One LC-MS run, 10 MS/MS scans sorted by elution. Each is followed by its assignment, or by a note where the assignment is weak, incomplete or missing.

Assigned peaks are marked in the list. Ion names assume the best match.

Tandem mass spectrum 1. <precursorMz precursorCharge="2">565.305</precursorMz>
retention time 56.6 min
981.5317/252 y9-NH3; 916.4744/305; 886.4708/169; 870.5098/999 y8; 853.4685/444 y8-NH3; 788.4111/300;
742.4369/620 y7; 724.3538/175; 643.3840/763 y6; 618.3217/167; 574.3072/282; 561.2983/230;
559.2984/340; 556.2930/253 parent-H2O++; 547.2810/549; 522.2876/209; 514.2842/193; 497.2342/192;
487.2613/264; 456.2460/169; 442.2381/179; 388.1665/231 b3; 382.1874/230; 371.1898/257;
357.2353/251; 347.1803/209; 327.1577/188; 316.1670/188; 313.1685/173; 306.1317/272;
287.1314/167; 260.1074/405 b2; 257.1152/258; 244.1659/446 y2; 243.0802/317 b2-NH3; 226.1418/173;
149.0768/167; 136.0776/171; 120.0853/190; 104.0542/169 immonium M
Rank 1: MQQVTGQLPK
Certainty: 0.90
PTMs: none
Bond coverage: 4 of 9
Precursor neutral mass: 1128.595 Da
Stretches of unproven order: M1-Q2, T5-L8, P9-K10

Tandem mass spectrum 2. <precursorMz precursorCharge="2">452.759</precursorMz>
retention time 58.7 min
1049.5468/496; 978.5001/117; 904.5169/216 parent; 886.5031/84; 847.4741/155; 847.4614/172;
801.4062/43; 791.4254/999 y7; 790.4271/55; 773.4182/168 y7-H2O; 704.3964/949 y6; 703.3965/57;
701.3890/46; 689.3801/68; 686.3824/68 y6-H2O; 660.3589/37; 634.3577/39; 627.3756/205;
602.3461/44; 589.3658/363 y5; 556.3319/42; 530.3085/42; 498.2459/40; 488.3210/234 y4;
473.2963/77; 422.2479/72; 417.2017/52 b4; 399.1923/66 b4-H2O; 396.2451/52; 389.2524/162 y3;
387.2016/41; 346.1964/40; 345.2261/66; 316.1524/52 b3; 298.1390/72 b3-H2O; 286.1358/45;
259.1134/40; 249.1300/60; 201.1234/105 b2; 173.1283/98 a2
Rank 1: LSDTVTLR
Certainty: 0.99
PTMs: none
Bond coverage: 5 of 7
Precursor neutral mass: 903.503 Da
Stretches of unproven order: T6-R8

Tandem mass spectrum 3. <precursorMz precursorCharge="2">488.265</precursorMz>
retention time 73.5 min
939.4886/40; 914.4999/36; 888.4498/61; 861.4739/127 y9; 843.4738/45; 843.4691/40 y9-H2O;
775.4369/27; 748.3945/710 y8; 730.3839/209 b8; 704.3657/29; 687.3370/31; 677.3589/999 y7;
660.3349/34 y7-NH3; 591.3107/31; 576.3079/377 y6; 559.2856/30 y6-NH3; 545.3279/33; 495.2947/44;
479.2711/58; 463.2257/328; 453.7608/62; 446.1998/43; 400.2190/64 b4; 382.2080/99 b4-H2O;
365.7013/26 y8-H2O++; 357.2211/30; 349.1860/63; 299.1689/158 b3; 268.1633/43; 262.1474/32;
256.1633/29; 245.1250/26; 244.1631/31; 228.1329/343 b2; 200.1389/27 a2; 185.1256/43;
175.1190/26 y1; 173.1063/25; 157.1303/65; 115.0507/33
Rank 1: NLATTSAAAR
Certainty: 0.60
Also possible: NLTATSAAAR [0.15]; another sequence or form [0.25]
These differ by one swap of neighbours.
Precursor neutral mass: 974.515 Da

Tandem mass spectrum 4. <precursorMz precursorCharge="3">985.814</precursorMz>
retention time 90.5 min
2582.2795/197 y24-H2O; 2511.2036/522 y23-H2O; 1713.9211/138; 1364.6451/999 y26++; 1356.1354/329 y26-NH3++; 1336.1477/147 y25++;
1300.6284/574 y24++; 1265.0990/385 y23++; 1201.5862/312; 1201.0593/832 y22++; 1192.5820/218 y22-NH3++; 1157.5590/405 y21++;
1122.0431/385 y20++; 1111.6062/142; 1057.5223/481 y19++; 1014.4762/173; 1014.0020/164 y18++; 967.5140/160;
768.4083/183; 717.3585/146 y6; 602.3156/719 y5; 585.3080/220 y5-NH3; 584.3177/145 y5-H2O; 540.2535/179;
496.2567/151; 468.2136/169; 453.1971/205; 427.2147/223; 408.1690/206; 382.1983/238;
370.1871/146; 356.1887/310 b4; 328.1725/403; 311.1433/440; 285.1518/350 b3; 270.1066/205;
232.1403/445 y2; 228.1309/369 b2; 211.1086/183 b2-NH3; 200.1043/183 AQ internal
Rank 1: VQGAAQSAESANQSAQQANQRLDQIEGR
Certainty: 0.90
PTMs: none
Bond coverage: 12 of 27
Precursor neutral mass: 2954.420 Da
Stretches of unproven order: V1-Q2, A11-L22, Q24-E26, G27-R28

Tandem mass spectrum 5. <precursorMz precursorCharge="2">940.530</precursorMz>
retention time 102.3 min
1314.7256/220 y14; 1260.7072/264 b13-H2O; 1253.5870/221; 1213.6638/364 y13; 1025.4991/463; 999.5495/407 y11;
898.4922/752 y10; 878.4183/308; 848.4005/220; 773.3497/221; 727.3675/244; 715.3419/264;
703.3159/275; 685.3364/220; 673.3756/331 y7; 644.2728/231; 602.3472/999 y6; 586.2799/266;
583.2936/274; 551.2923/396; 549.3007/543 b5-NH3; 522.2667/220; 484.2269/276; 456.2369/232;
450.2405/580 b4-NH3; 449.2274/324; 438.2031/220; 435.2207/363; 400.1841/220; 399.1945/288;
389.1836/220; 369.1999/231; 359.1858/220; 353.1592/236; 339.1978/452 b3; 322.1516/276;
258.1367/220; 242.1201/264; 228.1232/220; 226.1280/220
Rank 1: QPIQVTTITPGAAPGTTVK
Certainty: 0.90
PTMs: none
Bond coverage: 7 of 18
Precursor neutral mass: 1879.045 Da
Stretches of unproven order: Q1-I3, Q4-V5, T7-I8, P10-A12, P14-K19

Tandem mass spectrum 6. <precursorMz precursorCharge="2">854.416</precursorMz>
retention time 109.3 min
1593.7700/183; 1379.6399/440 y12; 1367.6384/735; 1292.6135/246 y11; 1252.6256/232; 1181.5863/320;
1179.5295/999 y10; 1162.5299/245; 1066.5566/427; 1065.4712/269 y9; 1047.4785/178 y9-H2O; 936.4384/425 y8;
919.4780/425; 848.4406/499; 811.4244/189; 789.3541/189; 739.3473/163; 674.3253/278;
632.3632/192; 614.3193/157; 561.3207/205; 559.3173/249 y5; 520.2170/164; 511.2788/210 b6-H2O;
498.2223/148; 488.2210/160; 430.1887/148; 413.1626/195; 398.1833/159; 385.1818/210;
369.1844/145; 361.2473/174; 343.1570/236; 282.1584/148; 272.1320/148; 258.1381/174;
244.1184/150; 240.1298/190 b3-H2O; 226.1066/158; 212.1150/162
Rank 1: VGTASINEFDDAALER
Certainty: 0.90
PTMs: none
Bond coverage: 6 of 15
Precursor neutral mass: 1706.817 Da
Stretches of unproven order: V1-A4, F9-D11, A12-R16

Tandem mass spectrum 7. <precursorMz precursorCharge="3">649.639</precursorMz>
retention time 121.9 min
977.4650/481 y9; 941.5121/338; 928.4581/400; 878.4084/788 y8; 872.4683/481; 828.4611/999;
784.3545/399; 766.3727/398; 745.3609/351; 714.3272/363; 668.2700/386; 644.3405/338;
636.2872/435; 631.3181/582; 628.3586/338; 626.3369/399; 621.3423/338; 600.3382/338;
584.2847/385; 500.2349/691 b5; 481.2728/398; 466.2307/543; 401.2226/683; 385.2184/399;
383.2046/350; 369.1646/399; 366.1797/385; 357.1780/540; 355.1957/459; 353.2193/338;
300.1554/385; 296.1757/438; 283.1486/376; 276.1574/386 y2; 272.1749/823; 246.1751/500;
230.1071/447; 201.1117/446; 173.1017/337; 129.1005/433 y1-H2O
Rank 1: ADEALAAGAEAVGMDDLAEK
Certainty: 0.60
Also possible: another sequence or form [0.40]
Precursor neutral mass: 1945.895 Da

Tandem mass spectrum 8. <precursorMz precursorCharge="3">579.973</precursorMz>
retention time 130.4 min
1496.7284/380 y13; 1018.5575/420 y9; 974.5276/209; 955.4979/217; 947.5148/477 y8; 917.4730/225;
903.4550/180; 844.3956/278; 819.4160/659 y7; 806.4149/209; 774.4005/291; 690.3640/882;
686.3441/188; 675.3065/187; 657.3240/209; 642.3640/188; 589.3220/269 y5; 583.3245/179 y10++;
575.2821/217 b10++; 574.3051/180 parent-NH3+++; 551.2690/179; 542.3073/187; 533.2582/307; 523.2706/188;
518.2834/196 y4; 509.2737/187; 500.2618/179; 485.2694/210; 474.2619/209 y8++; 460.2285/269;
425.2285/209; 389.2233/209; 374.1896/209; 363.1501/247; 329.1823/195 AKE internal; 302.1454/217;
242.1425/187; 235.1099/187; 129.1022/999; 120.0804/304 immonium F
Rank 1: IKDTDFAKETAELTR
Certainty: 0.99
PTMs: none
Bond coverage: 7 of 14
Precursor neutral mass: 1736.897 Da
Stretches of unproven order: I1-K2, D3-D5, E9-T10, E12-R15

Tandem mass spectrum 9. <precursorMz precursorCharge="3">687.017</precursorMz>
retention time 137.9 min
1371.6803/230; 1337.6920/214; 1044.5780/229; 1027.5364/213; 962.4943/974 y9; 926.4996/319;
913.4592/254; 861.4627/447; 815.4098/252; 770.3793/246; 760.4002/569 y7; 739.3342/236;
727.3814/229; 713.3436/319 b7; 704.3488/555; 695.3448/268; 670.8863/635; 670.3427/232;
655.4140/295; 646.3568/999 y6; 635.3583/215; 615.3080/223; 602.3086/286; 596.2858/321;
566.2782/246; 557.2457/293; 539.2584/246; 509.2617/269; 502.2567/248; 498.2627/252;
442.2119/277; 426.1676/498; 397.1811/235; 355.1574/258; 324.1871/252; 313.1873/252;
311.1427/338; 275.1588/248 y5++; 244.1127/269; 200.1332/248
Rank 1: EAQDLGVLDGVTTNPSLMAK
Certainty: 0.90
PTMs: none
Bond coverage: 5 of 19
Precursor neutral mass: 2058.029 Da
Stretches of unproven order: E1-V7, L8-V11, S16-K20

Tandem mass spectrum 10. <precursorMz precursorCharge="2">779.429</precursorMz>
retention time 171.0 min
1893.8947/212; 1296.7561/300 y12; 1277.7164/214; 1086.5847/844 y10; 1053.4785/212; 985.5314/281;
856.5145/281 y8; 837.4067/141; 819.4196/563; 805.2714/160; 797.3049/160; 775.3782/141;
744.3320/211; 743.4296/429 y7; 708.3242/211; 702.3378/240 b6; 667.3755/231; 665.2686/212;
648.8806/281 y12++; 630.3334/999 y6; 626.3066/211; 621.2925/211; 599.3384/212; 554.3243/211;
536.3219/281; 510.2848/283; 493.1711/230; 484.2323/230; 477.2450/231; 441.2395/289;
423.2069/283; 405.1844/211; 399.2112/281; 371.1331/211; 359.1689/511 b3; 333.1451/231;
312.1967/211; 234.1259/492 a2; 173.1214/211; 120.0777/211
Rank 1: NFPLTELIPVASEK
Certainty: 0.90
PTMs: none
Bond coverage: 6 of 13
Precursor neutral mass: 1556.843 Da
Stretches of unproven order: N1-F2, T5-E6, P9-K14

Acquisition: Proteins were digested with trypsin. The peptides were measured on TripleTOF 5600.